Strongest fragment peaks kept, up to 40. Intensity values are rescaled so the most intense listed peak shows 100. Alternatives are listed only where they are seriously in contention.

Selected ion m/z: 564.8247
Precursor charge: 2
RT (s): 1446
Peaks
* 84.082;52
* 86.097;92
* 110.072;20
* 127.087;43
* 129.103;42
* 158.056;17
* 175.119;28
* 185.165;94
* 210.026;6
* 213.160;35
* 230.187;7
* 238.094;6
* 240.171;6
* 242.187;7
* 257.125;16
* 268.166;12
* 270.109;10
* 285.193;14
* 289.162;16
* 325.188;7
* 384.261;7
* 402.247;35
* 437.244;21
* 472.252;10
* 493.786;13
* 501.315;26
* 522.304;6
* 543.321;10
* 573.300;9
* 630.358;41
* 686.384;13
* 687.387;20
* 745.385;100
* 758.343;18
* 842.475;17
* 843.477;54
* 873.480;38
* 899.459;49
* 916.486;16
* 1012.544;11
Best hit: (+43.01)-VLKDEVINR (prob. 50%) or VLK(+43.01)DEVINR (prob. 35%)
The doubt is over which residue is modified.
Protein: Succinate dehydrogenase/fumarate reductase, flavoprotein subunit or L-aspartate oxidase (sdhA or nadB, A0A0S4KN65) | Location: 216-224 | Precursor neutral mass: 1127.635 Da
Ions assigned, taking the likeliest candidate: 84.082 imm(K-NH3), 86.097 imm(L/I), 175.119 y1, 289.162 y2, 384.261 b3, 402.247 y3, 437.244 y7^2, 493.786 y8^2, 501.315 y4, 630.358 y5, 745.385 y6, 873.480 y7

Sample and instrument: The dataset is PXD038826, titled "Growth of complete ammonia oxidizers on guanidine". Species sampled: Candidatus Nitrospira inopinata. Cells lysed in urea/thiourea, reduced with DTT, alkylated with iodoacetamide, trypsin digested, desalted on C18 ZipTips; nanoLC-MS on Q Exactive HF, Orbitrap MS 350-1550 m/z at 120,000 resolution. Digested with trypsin. Fragmentation: HCD; instrument: Q Exactive HF.